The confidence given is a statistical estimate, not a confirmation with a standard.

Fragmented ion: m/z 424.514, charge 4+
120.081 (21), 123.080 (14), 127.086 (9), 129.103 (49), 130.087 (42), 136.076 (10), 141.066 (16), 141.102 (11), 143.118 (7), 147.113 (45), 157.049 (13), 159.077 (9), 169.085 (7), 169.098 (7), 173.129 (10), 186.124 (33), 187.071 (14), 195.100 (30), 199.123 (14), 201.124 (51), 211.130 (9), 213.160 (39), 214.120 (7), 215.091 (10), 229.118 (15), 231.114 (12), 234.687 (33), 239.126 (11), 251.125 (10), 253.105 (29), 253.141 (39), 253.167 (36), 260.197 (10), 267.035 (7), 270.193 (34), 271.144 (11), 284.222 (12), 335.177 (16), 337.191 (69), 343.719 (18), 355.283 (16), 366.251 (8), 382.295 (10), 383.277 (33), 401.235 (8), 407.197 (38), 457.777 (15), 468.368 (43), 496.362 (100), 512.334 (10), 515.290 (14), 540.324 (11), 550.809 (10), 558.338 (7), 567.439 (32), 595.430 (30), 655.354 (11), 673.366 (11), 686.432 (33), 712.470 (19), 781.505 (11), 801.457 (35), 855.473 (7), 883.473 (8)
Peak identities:
m/z 147.113: y1 +K
m/z 260.197: y2 +L
m/z 686.432: y7
m/z 343.719: y7++
m/z 801.457: y8 +D
m/z 401.235: y8++
m/z 457.777: y9++ +L
m/z 515.290: y10++ +D
m/z 550.809: y11++ +A
m/z 270.193: b2 +LR
m/z 383.277: b3 +L
m/z 496.362: b4 +L
m/z 595.430: b5 +V
m/z 781.505: b7 +AD
m/z 129.103: y1-H2O
m/z 130.087: y1-NH3
m/z 253.167: b2-NH3
m/z 127.086: b2-NH3++
m/z 366.251: b3-NH3
m/z 355.283: a3
m/z 468.368: a4
m/z 567.439: a5
Proposed peptide: LRLLVADLDGARAALK
Confidence: near certain, 99%
Modifications: none | Explained intensity: 46% | Backbone bonds with an ion: 10 of 15 | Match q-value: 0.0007 | From protein: ACT domain-containing protein (NITMOv2_2302, A0A0K2GCP3) | Protein positions: 46-61

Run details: This one is from Nitrospira moscoviensis. Sample conditions: strain: M-1; genome: NZ_CP011801.1; material: cells; medium: NOB mineral salts medium with nitrite; setting: membrane bioreactor, steady state; extract: membrane protein fraction (DDM solubilised). The digesting enzyme was trypsin. Run on Q Exactive.